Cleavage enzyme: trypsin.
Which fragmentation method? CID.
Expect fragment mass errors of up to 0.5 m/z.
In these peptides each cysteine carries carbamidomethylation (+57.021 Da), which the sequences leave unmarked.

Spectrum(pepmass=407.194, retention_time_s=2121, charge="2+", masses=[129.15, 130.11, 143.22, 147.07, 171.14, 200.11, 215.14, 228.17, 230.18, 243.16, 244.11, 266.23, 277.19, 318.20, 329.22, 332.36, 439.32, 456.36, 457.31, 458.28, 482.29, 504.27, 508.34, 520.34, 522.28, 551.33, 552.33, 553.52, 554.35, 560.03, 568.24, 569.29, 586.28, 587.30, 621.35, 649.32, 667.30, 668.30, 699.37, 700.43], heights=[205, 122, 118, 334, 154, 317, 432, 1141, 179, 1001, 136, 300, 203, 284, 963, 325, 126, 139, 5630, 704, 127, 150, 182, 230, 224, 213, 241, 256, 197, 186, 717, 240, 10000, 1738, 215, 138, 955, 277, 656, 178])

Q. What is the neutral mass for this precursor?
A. Taking the proton mass 1.00728 off the m/z and then multiplying by 2 gives 812.373 Da.

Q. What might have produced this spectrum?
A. GGIEYM[+15.9949]K
Est. probability: 0.99

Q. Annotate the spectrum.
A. 147.07: y1; 457.31: y3; 586.28: y4; 699.37: y5; 228.17: b3; 520.34: b5; 667.30: b6; 129.15: y1-H2O; 277.19: y2-NH3; 568.24: y4-H2O; 200.11: a3; 329.22: a4; 458.28: y3 13C; 587.30: y4 13C; 668.30: b6 13C; 700.43: y5 13C

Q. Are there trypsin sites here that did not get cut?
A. Zero missed sites.

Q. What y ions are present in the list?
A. y1, y3, y4 and y5.